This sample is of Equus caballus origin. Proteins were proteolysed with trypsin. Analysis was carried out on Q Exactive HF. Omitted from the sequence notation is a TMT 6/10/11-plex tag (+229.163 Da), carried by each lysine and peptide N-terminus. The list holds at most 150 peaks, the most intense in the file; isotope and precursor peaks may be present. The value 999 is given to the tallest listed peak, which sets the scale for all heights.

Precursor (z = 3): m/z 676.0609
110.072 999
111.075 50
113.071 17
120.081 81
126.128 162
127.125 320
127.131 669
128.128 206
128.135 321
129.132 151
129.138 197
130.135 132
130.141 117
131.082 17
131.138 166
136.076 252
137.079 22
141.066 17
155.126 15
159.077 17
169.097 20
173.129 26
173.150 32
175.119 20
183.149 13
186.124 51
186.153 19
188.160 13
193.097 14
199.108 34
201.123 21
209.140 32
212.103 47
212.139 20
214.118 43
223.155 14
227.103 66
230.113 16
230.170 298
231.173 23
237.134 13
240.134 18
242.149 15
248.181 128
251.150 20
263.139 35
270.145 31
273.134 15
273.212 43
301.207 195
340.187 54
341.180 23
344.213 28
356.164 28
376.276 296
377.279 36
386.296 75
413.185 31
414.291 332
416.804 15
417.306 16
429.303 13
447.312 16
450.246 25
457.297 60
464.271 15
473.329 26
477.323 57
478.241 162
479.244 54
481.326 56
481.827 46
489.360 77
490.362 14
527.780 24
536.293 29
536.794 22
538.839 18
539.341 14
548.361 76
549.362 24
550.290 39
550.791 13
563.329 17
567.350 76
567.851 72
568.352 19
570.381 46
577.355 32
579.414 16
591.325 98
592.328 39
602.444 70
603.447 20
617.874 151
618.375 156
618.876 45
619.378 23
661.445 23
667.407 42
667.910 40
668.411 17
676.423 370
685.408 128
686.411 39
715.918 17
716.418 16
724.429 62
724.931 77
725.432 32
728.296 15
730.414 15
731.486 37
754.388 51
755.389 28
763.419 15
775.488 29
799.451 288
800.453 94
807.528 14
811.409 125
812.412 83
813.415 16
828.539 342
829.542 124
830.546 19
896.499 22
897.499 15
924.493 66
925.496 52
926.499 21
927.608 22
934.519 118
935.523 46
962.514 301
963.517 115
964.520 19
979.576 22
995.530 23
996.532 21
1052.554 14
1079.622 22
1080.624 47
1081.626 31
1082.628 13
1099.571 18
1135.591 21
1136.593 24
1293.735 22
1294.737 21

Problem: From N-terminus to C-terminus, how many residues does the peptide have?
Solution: 13 residues long.

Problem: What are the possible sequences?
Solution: NLLDNYHVPELIK
ID confidence: 99%

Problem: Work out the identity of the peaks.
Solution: 376.276 = y_1, 489.360 = y_2, 602.444 = y_3, 731.486 = y_4, 828.539 = y_5, 927.608 = y_6, 344.213 = b_1, 457.297 = b_2, 570.381 = b_3, 685.408 = b_4, 799.451 = b_5, 962.514 = b_6, 1099.571 = b_7, 550.290 = b_7^2, 429.303 = a_2, 934.519 = a_6, 199.108 = int(PE-CO), 209.140 = int(HV-CO), 227.103 = int(PE), 237.134 = int(HV), 340.187 = int(PEL), 110.072 = immonium H, 136.076 = immonium Y, 230.170 = whole tag, 126.128 = reporter, 127.125 = reporter, 127.131 = reporter, 128.128 = reporter, 128.135 = reporter, 129.132 = reporter, 129.138 = reporter, 130.135 = reporter, 130.141 = reporter, 131.138 = reporter, 111.075 = immonium H 13C, 137.079 = immonium Y 13C, 231.173 = whole tag 13C, 377.279 = y_1 13C, 490.362 = y_2 13C, 550.791 = b_7^2 13C, 603.447 = y_3 13C, 686.411 = b_4 13C, 800.453 = b_5 13C, 829.542 = y_5 13C, 830.546 = y_5 13C2, 935.523 = a_6 13C, 963.517 = b_6 13C, 964.520 = b_6 13C2